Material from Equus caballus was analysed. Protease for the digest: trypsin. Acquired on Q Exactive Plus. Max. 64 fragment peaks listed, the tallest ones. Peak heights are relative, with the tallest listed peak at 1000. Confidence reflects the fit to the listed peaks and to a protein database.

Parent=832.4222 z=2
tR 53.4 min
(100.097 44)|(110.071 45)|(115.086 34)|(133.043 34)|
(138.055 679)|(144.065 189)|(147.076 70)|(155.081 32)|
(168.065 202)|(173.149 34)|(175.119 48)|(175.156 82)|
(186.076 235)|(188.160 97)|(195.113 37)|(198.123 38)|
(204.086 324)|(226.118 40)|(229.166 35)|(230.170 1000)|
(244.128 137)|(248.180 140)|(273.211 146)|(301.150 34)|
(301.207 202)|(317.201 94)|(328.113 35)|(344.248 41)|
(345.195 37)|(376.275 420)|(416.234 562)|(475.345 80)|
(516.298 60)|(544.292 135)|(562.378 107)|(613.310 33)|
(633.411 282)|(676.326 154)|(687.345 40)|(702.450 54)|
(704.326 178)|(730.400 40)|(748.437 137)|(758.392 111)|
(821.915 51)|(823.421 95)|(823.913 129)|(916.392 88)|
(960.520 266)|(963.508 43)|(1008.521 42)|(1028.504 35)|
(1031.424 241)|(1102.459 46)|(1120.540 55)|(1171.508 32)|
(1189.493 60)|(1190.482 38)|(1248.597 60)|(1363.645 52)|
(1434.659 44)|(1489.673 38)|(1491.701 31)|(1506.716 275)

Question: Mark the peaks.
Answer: 376.275 is y1 | 475.345 is y2 | 562.378 is y3 | 633.411 is y4 | 748.437 is y5 | 960.520 is y7 | 1120.540 is y8 | 1248.597 is y9 | 1363.645 is y10 | 301.207 is b1 | 416.234 is b2 | 544.292 is b3 | 704.326 is b4 | 916.392 is b6 | 1031.424 is b7 | 1102.459 is b8 | 1189.493 is b9 | 1171.508 is b9-H2O | 273.211 is a1 | 516.298 is a3 | 676.326 is a4 | 823.421 is p-H2O++ | 823.913 is p-NH3++ | 328.113 is int. PDD | 133.043 is immonium C(cam) | 230.170 is cleaved tag

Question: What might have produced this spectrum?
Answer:
- (tmt)-ADQC(cam)PDDASVK(tmt), 0.99

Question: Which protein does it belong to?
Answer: Ig-like domain-containing protein (A0A9L0SDG9), residues 113 to 123 (shared; other genes: 8).

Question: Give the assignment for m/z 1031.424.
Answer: For m/z 1031.424, the assignment is b7: the first 7 residues (ADQCPDD), charge 1+.